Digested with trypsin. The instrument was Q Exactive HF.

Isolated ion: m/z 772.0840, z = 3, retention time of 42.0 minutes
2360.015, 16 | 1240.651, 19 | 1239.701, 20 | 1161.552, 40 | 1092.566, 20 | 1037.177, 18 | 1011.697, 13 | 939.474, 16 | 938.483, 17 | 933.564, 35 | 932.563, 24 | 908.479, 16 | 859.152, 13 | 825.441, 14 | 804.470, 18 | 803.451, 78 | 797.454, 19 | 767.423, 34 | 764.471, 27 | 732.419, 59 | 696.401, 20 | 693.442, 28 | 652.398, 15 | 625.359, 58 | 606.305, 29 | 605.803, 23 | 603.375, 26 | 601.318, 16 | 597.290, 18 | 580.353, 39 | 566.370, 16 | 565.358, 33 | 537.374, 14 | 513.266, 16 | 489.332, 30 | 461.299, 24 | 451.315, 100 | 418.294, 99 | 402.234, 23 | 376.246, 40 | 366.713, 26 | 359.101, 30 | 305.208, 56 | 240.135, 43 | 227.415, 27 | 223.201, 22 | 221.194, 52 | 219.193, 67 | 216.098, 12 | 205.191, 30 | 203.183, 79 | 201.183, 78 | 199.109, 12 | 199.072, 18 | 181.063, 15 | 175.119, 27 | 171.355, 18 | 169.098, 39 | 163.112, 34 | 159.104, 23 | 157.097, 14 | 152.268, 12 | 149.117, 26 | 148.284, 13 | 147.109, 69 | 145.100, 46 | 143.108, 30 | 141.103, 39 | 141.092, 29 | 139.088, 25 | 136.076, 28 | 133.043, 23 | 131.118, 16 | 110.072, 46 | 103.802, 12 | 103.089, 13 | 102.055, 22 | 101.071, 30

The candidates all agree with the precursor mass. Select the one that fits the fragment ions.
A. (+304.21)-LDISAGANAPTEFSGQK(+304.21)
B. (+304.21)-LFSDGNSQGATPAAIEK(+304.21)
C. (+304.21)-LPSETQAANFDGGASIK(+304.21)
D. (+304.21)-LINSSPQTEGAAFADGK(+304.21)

(+304.21)-LFSDGNSQGATPAAIEK(+304.21), listed as B.

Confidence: very strong
Marked peaks: 101.071 = immonium Q, 102.055 = immonium E, 305.208 = tag ion, 418.294 = b1, 451.315 = y1, 537.374 = a2, 565.358 = b2, 580.353 = y2, 652.398 = b3, 693.442 = y3, 764.471 = y4, 767.423 = b4, 932.563 = y6, 938.483 = b6